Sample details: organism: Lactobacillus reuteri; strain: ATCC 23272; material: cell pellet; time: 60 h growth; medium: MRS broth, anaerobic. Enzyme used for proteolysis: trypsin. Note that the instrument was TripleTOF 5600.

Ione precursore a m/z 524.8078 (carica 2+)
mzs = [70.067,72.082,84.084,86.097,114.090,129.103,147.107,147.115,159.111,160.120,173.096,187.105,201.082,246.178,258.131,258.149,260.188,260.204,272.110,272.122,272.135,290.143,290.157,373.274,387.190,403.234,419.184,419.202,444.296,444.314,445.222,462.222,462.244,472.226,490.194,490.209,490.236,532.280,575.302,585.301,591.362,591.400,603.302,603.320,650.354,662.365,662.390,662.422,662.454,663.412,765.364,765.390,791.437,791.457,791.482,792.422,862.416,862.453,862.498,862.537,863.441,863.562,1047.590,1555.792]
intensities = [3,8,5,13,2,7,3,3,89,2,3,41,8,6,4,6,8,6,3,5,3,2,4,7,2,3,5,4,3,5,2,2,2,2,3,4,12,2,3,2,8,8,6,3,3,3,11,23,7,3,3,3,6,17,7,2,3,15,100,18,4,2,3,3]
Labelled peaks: y1 147.115 | y2 260.204 | y3 373.274 | y4 444.314 | y5 591.400 | y6 662.422 | y7 791.457 | y8 862.498 | b2 187.105 | b3 258.149 | b4 387.190 | y1-H2O 129.103 | a2 159.111 | int AEA 272.122 | int AFAI 403.234 | imm V 72.082 | imm L/I 86.097
Sequence: SVAEAFAILK (confidence 99%)
Modified residues: none | Theoretical neutral mass: 1047.5964 Da | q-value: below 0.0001 | From protein: Large ribosomal subunit protein uL22 (rplV, A5VLK0) | Residues: 33-42 | Order taken from the database: S1-V2